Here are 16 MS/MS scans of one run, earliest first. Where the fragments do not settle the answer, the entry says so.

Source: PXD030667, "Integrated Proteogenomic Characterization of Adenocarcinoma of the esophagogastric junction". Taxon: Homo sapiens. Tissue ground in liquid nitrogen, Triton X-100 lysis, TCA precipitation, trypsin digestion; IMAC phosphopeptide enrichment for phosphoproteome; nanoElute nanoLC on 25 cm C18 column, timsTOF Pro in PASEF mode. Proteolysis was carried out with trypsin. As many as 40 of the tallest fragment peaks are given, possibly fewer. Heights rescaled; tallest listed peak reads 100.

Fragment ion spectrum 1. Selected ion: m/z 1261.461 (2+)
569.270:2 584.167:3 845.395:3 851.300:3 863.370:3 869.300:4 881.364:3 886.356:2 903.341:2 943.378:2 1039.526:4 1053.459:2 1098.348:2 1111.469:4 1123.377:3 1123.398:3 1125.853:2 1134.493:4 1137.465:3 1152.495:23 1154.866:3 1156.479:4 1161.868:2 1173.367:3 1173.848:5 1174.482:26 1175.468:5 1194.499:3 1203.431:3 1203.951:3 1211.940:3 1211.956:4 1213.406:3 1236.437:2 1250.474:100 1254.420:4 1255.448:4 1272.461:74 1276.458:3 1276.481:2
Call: unassigned

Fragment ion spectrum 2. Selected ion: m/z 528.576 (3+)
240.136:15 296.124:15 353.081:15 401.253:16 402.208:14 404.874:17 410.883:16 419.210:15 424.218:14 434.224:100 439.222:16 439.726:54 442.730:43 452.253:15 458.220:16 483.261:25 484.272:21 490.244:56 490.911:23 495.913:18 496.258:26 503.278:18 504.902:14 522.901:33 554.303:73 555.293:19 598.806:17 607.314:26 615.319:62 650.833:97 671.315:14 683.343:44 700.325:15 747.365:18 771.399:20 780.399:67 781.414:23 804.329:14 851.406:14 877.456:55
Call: no peptide assigned

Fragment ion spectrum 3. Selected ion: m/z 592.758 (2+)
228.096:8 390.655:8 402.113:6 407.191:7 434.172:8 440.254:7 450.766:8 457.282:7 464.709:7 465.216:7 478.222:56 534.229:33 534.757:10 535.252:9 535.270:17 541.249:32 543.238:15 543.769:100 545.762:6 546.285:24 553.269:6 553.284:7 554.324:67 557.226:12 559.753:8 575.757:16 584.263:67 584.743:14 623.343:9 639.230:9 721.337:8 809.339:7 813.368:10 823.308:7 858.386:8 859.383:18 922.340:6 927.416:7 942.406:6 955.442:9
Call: RWS[Phospho]EPSSQK - 30%
Annotation: 546.29 [y(5)], 639.23 [b(4)], 823.31 [b(6)], 541.25 [b(4)-H3PO4], 543.77 [precursor-H3PO4²⁺]

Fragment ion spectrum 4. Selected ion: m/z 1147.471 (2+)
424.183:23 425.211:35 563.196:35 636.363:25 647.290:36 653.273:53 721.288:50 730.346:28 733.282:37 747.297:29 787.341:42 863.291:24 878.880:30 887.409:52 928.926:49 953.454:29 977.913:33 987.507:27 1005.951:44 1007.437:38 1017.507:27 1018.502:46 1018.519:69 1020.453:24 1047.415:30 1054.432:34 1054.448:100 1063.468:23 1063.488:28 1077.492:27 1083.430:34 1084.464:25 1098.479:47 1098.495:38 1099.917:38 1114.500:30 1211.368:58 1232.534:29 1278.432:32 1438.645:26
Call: none found

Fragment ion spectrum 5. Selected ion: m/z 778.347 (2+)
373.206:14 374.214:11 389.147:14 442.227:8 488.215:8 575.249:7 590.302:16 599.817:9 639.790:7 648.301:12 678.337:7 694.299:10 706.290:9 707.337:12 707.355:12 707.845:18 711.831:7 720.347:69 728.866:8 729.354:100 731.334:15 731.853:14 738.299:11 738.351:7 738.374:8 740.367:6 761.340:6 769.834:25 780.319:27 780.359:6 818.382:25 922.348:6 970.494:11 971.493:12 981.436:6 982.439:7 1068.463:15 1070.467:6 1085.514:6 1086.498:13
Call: no peptide assigned

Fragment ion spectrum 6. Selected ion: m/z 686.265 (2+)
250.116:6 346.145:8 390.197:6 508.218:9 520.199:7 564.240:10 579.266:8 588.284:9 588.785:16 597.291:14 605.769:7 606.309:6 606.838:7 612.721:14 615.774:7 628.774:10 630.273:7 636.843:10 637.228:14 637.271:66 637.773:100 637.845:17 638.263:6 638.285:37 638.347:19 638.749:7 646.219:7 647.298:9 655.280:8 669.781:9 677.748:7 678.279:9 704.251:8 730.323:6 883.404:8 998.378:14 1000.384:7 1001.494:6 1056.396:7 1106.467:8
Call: FKS[Phospho]DS[Phospho]GSLGDAK - 40%; alternatively FKS[Phospho]DSGS[Phospho]LGDAK - 30%; alternatively FKSDS[Phospho]GS[Phospho]LGDAK - 10%
From protein: Rho GTPase-activating protein 21 (ARHGAP21, Q5T5U3)
Annotation (top candidate): 390.20 [y(4)], 612.72 [y(11)²⁺], 998.38 [y(10)-H3PO4], 1056.40 [b(10)-H3PO4], 637.27 [precursor-H3PO4²⁺], 677.75 [precursor-NH3²⁺], 637.77 [precursor-H3PO4²⁺ isotope]

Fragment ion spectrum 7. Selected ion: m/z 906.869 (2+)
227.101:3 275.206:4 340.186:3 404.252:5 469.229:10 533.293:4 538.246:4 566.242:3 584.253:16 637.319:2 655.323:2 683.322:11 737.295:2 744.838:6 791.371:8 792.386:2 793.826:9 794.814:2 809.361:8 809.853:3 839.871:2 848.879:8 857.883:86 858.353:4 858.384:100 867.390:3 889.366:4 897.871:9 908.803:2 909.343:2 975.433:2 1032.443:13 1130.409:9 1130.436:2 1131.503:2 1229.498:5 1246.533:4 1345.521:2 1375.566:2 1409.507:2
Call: not identified

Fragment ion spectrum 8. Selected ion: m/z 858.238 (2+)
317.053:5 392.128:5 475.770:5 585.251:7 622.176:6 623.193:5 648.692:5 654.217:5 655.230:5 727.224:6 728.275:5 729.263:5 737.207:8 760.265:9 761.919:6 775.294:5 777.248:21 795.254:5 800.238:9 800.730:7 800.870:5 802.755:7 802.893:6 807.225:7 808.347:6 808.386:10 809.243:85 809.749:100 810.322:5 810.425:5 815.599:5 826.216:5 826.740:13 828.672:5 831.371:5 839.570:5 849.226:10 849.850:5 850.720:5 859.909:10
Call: none found

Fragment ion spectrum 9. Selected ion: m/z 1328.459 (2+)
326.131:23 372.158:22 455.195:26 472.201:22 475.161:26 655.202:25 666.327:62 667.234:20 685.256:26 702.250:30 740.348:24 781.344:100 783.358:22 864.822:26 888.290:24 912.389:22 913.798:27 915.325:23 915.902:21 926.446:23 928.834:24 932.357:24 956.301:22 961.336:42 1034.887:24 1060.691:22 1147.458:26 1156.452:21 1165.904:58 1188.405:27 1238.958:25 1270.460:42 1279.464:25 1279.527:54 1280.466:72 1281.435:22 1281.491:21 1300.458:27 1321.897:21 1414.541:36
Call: unknown

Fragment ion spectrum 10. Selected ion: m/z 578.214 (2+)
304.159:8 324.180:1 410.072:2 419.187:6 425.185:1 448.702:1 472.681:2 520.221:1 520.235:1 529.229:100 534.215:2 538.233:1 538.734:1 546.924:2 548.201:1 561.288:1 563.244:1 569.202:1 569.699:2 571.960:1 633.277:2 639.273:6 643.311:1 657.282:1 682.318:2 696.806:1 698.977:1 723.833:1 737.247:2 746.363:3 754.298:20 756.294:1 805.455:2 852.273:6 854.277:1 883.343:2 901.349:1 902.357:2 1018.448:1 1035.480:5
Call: NFGGDMDDER - 35%
Annotation: 304.16 [y(2)], 419.19 [y(3)], 534.22 [y(4)], 737.25 [b(7)], 852.27 [b(8)], 569.20 [precursor-H2O²⁺], 569.70 [precursor-NH3²⁺]

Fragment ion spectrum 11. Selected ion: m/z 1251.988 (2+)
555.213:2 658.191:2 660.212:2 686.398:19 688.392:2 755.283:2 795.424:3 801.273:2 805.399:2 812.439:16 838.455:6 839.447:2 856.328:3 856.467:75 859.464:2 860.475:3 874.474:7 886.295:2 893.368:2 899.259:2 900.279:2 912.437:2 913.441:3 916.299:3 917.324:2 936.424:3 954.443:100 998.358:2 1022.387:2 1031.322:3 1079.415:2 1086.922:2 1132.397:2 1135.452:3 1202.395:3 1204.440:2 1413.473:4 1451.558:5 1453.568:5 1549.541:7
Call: not identified

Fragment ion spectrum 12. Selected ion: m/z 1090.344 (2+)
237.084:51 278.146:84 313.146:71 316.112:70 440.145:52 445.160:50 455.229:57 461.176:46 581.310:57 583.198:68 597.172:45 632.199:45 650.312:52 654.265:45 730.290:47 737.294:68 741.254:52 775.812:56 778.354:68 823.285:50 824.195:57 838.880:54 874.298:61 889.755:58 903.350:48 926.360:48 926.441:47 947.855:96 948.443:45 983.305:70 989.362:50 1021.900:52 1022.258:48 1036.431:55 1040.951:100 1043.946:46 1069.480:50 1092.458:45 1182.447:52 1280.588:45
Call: unassigned

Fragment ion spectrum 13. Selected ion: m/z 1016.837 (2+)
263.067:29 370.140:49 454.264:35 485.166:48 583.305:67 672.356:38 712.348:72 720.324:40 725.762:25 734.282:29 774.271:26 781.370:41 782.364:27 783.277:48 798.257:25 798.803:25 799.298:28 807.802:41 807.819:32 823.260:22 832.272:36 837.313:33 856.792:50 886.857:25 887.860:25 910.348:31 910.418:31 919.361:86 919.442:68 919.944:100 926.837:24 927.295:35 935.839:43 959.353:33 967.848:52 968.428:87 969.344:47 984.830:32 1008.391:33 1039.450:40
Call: no reliable match

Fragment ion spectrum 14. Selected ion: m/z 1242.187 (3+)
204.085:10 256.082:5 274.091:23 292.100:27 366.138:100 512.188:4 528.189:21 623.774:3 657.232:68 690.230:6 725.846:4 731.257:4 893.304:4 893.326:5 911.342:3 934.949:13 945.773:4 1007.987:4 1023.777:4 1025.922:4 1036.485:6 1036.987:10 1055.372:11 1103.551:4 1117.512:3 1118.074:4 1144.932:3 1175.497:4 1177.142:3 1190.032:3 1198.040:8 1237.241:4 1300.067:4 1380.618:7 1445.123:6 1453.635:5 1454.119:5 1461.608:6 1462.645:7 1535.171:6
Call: no reliable match

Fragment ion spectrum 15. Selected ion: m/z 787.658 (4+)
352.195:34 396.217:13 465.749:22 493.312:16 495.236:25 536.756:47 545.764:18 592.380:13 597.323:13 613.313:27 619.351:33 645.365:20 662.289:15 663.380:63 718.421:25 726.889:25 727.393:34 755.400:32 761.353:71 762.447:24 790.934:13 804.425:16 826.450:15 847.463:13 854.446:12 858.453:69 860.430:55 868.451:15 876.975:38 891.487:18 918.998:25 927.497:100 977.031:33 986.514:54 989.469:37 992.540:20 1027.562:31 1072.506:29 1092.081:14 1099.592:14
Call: unidentified

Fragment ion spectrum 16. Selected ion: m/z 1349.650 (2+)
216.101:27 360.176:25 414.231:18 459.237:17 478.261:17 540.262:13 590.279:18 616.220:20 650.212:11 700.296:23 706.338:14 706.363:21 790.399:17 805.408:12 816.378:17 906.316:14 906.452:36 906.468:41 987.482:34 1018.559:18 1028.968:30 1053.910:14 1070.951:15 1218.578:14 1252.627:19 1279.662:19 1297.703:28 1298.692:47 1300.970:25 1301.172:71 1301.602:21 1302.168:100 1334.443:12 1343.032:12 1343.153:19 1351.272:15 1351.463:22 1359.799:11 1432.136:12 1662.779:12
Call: NLSVEVRSVRSMLEEVIS[Phospho]NWDR - 30%; alternatively NLSVEVRSVRS[Phospho]MLEEVISNWDR - 10%; alternatively NLSVEVRS[Phospho]VRSMLEEVISNWDR - 5%
Annotation (top candidate): 590.28 [y(4)], 1028.97 [y(16)²⁺], 414.23 [b(4)], 906.47 [b(16)-NH3²⁺]